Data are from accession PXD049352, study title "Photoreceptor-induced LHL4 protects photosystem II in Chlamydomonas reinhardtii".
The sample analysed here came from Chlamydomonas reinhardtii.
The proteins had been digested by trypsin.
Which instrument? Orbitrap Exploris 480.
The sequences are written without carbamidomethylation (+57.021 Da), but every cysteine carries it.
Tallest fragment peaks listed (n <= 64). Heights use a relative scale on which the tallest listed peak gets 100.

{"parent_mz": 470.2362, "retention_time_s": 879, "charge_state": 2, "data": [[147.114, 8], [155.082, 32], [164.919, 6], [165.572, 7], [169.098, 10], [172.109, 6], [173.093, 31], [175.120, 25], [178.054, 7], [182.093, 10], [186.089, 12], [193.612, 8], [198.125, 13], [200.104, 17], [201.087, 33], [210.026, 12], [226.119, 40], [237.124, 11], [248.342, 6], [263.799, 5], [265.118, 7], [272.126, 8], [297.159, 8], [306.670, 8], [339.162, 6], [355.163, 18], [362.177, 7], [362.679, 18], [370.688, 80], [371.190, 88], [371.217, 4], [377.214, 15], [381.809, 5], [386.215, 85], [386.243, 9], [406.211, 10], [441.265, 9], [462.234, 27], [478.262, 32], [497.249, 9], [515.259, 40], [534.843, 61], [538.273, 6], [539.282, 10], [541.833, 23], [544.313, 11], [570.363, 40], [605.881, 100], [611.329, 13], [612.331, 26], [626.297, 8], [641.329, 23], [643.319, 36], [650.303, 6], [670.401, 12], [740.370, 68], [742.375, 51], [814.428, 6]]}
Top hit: GAAPQEPGGR, 99%
Calculated mass: 938.4570 Da | Backbone bonds with an ion: 6 of 9 | Protein match: Uncharacterized protein (CHLRE_12g545550v5, A0A2K3D6J3) | Position in protein: 55-64 | Organism: Chlamydomonas reinhardtii | Neutral mass: 938.458 Da
Explained peaks:
172.109 a3+
175.120 y1+
182.093 b3-H2O+
200.104 b3+
297.159 b4+
355.163 int(PQE)
362.177 y7-NH3++
370.688 y7++
386.215 y4+
406.211 y8++
497.249 y5-H2O+
515.259 y5+
626.297 y6-NH3+
643.319 y6+
740.370 y7+